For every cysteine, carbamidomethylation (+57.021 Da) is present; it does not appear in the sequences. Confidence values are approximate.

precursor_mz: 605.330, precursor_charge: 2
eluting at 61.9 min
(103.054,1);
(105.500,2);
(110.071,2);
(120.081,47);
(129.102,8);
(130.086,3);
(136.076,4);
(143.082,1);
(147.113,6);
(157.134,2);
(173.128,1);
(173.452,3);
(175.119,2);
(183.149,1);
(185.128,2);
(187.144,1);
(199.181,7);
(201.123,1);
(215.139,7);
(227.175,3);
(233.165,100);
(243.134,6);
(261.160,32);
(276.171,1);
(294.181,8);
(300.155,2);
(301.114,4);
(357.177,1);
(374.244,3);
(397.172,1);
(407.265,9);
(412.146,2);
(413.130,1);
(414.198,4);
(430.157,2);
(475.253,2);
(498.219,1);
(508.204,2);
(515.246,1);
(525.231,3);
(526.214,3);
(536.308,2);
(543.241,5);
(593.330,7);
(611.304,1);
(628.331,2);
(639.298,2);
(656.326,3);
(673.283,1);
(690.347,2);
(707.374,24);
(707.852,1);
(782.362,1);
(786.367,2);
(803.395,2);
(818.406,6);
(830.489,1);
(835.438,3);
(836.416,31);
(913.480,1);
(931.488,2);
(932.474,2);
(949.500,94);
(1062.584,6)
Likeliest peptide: FILENGELFK
ID confidence: 0.99
Close rivals: none
Elemental formula: C58H88N12O16
Cleavages seen: 9 of 9
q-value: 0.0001
Protein's organism: Sulfurospirillum multivorans
Precursor neutral mass: 1208.645 Da
Order not shown by the fragments: none
Fragment matches: 120.081 Imm-F | 129.102 y1-H2O | 130.086 y1-NH3 | 147.113 y1 | 199.181 int IL-CO | 215.139 int LE-CO | 227.175 int IL | 233.165 a2 | 243.134 int LE | 261.160 b2 | 276.171 y2-H2O | 294.181 y2 | 300.155 int GEL | 301.114 int ENG | 357.177 int LEN | 374.244 b3 | 407.265 y3 | 414.198 int LENG | 430.157 int ENGE | 475.253 y8 2+ | 536.308 y4 | 593.330 y5 | 690.347 y6-NH3 | 707.374 y6 | 786.367 b7-NH3 | 803.395 b7 | 818.406 y7-H2O | 836.416 y7 | 931.488 y8-H2O | 932.474 y8-NH3 | 949.500 y8 | 1062.584 y9

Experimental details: Organisms in this study: Sulfurospirillum multivorans and Sulfurospirillum cavolei NBRC 109482. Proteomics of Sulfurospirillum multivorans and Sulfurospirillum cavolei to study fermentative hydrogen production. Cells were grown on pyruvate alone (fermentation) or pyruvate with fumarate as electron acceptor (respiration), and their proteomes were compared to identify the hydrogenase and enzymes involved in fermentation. Cleaved with trypsin. MS2 spectra: HCD, acquired on Orbitrap Fusion.